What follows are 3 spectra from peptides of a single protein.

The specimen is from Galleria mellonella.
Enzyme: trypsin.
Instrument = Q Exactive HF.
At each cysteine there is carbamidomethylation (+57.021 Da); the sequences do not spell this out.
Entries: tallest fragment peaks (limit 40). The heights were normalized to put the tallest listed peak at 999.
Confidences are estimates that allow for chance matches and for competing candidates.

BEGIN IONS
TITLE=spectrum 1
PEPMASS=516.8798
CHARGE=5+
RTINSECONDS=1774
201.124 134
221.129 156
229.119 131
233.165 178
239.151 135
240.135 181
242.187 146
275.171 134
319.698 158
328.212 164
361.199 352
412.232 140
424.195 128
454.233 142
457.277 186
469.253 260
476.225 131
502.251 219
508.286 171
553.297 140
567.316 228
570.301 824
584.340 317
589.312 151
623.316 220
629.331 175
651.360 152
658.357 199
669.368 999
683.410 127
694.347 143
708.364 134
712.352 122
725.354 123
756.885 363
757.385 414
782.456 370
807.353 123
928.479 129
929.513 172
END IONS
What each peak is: [(201.124, "y2-NH3"), (229.119, "int(ID)"), (242.187, "b2"), (275.171, "y3"), (412.232, "y4"), (469.253, "y5"), (567.316, "b5-NH3"), (570.301, "y6"), (584.340, "b5"), (651.360, "y7-H2O"), (669.368, "y7"), (683.410, "b6"), (708.364, "y14^2"), (756.885, "y15^2"), (757.385, "y15^2 M+1"), (782.456, "y8"), (929.513, "y9")]
Leading candidate: LKIDNVEQKPPCGATFIVTGHGAK
Confidence: very high, 99%

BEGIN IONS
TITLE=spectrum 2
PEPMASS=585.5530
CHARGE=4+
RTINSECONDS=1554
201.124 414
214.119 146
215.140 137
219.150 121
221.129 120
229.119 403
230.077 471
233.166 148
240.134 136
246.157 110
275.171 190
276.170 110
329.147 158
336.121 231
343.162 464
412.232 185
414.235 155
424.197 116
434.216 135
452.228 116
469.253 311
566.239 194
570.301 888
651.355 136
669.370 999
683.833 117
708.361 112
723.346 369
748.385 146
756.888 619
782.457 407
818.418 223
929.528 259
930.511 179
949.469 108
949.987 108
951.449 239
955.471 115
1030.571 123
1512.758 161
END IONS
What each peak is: [(201.124, "a2"), (214.119, "int(NV)"), (229.119, "b2"), (230.077, "int(DN)"), (275.171, "y3"), (329.147, "int(DNV)"), (343.162, "b3"), (412.232, "y4"), (452.228, "y5-NH3"), (469.253, "y5"), (570.301, "y6"), (651.355, "y7-H2O"), (669.370, "y7"), (708.361, "y14^2"), (756.888, "y15^2"), (782.457, "y8"), (929.528, "y9"), (955.471, "b18-H2O^2"), (1030.571, "y10"), (1512.758, "y15")]
Leading candidate: IDNVEQKPPCGATFIVTGHGAK
Confidence: very high, 99%

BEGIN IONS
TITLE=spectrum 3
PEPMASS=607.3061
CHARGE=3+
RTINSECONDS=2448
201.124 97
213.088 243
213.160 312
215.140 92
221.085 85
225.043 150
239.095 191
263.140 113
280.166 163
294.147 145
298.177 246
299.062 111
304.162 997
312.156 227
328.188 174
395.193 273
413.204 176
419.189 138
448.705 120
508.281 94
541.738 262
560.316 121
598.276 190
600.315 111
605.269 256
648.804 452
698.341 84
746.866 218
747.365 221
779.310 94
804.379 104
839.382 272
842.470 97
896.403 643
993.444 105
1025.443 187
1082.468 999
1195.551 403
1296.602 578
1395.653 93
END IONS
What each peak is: [(201.124, "int(VT)"), (213.088, "int(DP)"), (213.160, "b2"), (215.140, "int(TL)"), (280.166, "int(PVT-H2O)"), (298.177, "int(PVT)"), (304.162, "y2"), (312.156, "int(VDP)"), (328.188, "b3"), (413.204, "int(DPVT)"), (419.189, "y3"), (448.705, "y7^2"), (541.738, "y9^2"), (598.276, "y10^2"), (605.269, "y4"), (648.804, "y11^2"), (698.341, "y12^2"), (746.866, "y13^2"), (747.365, "y13^2 M+1"), (804.379, "y14^2"), (839.382, "y6"), (896.403, "y7"), (1025.443, "y8"), (1082.468, "y9"), (1195.551, "y10"), (1296.602, "y11")]
Leading candidate: IVDPVTLGEGPHWDER
Confidence: very high, 99%

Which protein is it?
Regucalcin (LOC128201539, A0ABM3MTW5).

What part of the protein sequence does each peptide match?
IVDPVTLGEGPHWDER (8-23), LKIDNVEQKPPCGATFIVTGHGAK (273-296), IDNVEQKPPCGATFIVTGHGAK (275-296).

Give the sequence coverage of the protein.
They cover 13% of the protein, 40 of its 305 residues.